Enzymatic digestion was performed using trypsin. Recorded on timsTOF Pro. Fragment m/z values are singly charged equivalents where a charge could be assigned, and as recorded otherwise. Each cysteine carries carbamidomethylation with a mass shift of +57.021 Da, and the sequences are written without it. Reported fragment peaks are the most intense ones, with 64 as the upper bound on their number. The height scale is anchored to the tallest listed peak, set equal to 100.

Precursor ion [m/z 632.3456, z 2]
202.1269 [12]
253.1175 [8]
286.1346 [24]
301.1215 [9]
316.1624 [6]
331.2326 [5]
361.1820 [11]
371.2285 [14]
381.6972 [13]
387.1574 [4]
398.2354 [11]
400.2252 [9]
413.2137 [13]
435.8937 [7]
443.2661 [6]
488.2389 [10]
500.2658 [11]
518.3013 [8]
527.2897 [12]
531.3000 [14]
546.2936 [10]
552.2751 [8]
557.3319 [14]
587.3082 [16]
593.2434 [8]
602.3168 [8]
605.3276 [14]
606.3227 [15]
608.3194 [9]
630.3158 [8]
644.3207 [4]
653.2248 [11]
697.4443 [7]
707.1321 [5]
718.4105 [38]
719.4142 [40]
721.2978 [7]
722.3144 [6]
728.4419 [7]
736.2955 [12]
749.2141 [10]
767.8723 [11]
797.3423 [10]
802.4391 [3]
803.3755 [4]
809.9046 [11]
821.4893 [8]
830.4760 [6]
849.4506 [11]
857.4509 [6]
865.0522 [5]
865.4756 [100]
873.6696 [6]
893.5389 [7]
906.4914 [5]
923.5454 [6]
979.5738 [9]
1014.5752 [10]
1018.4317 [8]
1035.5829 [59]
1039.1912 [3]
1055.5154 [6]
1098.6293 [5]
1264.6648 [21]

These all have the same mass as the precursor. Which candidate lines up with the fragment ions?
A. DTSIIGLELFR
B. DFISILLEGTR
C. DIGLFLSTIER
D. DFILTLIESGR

(C)
Matched b and y ion counts: 1 for A, 0 for B, 6 for C and 0 for D.

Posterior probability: 99%
Fragment annotation: y7 = 865.4756; y9 = 1035.5829; y6 = 718.4105; y5-H2O = 587.3082; y5 = 605.3276; b5 = 546.2936; y3-NH3 = 400.2252; y4 = 518.3013